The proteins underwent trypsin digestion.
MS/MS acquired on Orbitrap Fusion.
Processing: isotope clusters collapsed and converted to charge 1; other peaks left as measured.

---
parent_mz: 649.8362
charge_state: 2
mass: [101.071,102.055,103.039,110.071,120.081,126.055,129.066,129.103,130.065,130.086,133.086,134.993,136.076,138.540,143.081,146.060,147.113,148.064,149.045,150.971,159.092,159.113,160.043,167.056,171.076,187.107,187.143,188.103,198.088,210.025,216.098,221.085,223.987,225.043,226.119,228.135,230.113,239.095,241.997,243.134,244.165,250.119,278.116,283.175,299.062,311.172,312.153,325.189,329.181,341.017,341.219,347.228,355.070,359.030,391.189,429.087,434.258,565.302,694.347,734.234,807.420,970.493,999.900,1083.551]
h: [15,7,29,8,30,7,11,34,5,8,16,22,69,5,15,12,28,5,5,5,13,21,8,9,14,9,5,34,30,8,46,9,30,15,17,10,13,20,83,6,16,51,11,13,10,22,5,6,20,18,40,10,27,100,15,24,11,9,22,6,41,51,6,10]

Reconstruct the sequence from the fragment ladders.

Since the precursor at m/z 649.8362 has charge 2+, its neutral mass is 1297.658 Da.

y series, C-terminal end first, starting from the mass of water plus a proton (19.018):
y1 147.113: +128.095 = K
y3 347.228: +200.115 = a gap that may be L/I + S, or T + V (this step gives no order)
y4 434.258: +87.030 = S
y5 565.302: +131.044 = M
y6 694.347: +129.045 = tentatively E
y7 807.420: +113.073 = L/I
y8 970.493: +163.073 = Y
The last y ion falls 328.17 short of MH+, which corresponds to a gap, not read here

b series | from N-terminus | start H+ (1.007):
b2 216.098: +215.091 = a gap that may be N + T, or Q + S (this step gives no order)
b3 329.181: +113.083 = L/I

That gives <gap 215.091>LYL<gap 129.045>MS<gap 200.115>K; these steps do not settle the rest. L is written for L/I.

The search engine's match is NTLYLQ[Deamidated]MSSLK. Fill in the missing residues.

- NT: calculated 215.091, observed 215.091
- Q[Deamidated]: calculated 129.043, observed 129.045
- SL: calculated 200.116, observed 200.115
Calculated mass 1297.659 Da; observed 1297.658 Da.

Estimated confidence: 0.99
Ion assignments:
  136.076 imm(Y)
  970.493 y8
  216.098 b2
  807.420 y7
  188.103 a2
  129.103 y1-H2O
  198.088 b2-H2O
  147.113 y1
  311.172 b3-H2O
  694.347 y6
  329.181 b3
  434.258 y4
  347.228 y3
  565.302 y5
  130.086 y1-NH3
  312.153 b3-NH3